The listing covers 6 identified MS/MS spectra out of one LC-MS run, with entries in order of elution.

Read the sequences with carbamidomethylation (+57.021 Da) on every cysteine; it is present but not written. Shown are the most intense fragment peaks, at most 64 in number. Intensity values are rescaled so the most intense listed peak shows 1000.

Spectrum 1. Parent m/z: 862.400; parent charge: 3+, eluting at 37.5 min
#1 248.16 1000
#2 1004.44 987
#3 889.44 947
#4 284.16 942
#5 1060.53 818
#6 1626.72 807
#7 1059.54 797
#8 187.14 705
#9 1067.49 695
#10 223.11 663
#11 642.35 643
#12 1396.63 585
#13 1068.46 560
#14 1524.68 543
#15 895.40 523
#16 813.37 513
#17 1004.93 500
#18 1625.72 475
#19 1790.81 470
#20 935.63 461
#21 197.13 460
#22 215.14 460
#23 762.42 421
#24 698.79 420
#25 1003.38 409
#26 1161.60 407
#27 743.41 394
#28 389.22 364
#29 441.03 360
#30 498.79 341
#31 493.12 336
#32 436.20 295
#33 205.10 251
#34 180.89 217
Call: ITSYISMYTGATEVCTDKEADTK via the M+1 peak (90%)
Fragment ions: y2 248.16 | y9 1067.49 | y12 1396.63 | y14 1524.68 | y15 1625.72 | y15++ 813.37 | b2 215.14 | b2-H2O 197.13 | b3-H2O 284.16 | a2 187.14 | y15 M+1 1626.72

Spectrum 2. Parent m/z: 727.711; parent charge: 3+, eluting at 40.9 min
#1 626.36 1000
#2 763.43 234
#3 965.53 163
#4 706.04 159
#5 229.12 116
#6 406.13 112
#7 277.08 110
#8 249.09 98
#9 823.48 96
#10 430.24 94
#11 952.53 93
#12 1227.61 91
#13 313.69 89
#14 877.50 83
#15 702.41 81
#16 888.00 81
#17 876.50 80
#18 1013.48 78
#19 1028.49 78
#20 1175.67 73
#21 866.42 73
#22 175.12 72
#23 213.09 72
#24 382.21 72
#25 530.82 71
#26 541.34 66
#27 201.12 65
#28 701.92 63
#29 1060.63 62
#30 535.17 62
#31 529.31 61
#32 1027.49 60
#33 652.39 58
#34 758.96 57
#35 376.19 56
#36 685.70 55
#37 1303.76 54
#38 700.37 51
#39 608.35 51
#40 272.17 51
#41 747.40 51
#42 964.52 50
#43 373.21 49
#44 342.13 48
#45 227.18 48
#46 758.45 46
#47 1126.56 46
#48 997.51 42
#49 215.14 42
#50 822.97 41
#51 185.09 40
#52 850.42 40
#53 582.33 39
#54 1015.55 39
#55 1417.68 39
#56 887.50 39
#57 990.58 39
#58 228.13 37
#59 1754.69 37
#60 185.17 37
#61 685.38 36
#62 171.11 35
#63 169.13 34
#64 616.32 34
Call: M[+15.9949]EEEELVKDALLHPVGTPR via the M+2 peak (99%)
Fragment ions: y1 175.12 | y2 272.17 | y4 430.24 | y5 529.31 | y6 626.36 | y6++ 313.69 | y7 763.43 | y7++ 382.21 | y8 876.50 | y10 1060.63 | y10++ 530.82 | y11 1175.67 | y12 1303.76 | y12++ 652.39 | y13++ 701.92 | y14++ 758.45 | y15++ 822.97 | y16++ 887.50 | b2 277.08 | b3 406.13 | b4 535.17 | y6-H2O 608.35 | b2-CH4SO 213.09 | b3-CH4SO 342.13 | a2 249.09 | internal LL 227.18 | y14++ M+1 758.96 | y15++ M+1 823.48 | y8 M+1 877.50 | y16++ M+1 888.00

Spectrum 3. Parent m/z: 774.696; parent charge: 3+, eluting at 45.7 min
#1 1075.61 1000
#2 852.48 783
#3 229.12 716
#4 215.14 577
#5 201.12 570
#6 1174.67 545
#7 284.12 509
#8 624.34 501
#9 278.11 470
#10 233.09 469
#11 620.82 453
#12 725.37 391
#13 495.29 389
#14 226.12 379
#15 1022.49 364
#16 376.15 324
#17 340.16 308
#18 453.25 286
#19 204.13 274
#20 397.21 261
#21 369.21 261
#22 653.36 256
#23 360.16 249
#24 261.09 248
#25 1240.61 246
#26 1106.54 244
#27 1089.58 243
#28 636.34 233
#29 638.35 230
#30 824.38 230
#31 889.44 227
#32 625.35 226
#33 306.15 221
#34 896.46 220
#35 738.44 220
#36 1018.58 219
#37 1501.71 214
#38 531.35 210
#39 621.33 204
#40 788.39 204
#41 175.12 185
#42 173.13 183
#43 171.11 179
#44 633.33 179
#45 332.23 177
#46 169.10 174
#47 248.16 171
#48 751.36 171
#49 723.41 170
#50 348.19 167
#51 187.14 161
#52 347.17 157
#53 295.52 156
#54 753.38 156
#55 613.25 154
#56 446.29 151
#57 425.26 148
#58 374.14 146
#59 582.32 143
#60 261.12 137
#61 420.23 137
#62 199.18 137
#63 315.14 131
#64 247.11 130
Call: YNPADIFTGEM[+15.9949]DDLVEYKGK via the M+1 peak (90%)
Fragment ions: y2 204.13 | y3 332.23 | y4 495.29 | y5 624.34 | y6 723.41 | y14++ 824.38 | y18++ 1022.49 | b2 278.11 | b2-NH3 261.09

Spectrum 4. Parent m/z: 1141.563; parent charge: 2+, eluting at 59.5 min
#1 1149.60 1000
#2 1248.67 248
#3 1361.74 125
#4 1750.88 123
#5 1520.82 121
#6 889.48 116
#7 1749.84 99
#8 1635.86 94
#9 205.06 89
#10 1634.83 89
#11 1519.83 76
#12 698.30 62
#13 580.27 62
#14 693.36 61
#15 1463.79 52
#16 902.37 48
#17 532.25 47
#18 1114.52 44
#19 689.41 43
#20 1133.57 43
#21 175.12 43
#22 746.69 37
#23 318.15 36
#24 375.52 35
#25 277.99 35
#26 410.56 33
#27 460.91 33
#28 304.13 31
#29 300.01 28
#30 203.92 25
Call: GM[+15.9949]VDLDDGTLVPYPVIFEER via the M+1 peak (99%)
Fragment ions: y1 175.12 | y4 580.27 | y5 693.36 | y7 889.48 | y9 1149.60 | y10 1248.67 | y11 1361.74 | y13 1519.83 | y14 1634.83 | b2 205.06 | b3 304.13 | b5 532.25 | b7-CH4SO 698.30 | b9-H2O 902.37 | b11-H2O 1114.52

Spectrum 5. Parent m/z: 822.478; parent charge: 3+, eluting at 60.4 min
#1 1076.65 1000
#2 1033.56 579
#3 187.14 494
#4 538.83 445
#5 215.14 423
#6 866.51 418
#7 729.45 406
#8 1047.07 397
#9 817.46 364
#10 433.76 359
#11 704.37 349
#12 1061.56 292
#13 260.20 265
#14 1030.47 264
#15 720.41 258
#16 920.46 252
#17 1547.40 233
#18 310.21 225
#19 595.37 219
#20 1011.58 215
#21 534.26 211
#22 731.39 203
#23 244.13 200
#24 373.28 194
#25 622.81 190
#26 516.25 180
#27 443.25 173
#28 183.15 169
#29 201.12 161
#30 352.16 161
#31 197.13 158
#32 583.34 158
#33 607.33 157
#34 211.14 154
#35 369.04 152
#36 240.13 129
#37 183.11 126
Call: LTIDGKEYLLELPLHADVALIK via the M+1 peak (90%)
Fragment ions: y2 260.20 | y3 373.28 | y3++ 187.14 | y7 729.45 | y8 866.51 | y8++ 433.76 | y10 1076.65 | y10++ 538.83 | y11++ 595.37 | y18++ 1011.58 | b2 215.14 | b4 443.25 | b8 920.46 | b9 1033.56 | b2-H2O 197.13 | b3-H2O 310.21 | internal LP-CO 183.15 | internal LP 211.14 | internal PLHAD 534.26

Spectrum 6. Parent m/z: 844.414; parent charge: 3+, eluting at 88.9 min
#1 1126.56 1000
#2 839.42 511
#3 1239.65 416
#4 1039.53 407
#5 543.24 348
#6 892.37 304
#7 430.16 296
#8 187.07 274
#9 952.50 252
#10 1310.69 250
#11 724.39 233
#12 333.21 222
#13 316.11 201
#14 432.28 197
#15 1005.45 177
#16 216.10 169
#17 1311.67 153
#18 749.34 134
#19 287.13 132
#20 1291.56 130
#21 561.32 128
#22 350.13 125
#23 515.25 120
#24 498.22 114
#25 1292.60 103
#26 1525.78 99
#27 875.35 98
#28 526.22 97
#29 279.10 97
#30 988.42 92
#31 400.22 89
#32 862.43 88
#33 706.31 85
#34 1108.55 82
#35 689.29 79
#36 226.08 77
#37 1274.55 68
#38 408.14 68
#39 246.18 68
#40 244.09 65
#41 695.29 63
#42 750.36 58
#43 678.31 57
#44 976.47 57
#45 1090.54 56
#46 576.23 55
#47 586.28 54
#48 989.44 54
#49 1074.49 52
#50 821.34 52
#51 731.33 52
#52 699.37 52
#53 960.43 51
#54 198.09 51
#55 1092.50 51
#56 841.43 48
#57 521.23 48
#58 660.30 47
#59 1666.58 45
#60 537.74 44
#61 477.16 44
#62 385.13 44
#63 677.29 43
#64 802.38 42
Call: DAENIYDALSQALSSLDYEVSVK via the M+1 peak (99%)
Fragment ions: y2 246.18 | y3 333.21 | y4 432.28 | y5 561.32 | y6 724.39 | y7 839.42 | y8 952.50 | y9 1039.53 | y10 1126.56 | y11 1239.65 | y12 1310.69 | y14 1525.78 | b2 187.07 | b3 316.11 | b4 430.16 | b5 543.24 | b6 706.31 | b7 821.34 | b8 892.37 | b9 1005.45 | b10 1092.50 | y10-H2O 1108.55 | b5-NH3 526.22 | b8-NH3 875.35 | b9-NH3 988.42 | b12-NH3 1274.55 | a5 515.25 | a6 678.31 | internal SQ-H2O 198.09 | internal SQ 216.10 | internal EN-H2O 226.08 | internal EN 244.09 | internal YD 279.10 | internal SQA 287.13 | internal YDA 350.13 | internal ALSQ 400.22 | internal DYE 408.14 | internal LDYE 521.23

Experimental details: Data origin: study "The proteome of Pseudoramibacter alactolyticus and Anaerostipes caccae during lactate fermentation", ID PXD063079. Species in the dataset: Anaerostipes caccae and Pseudoramibacter alactolyticus. Experimental condition: material: cells; time: mid-exponential phase. Digestion of the proteins employed trypsin. Acquired on Q Exactive with HCD.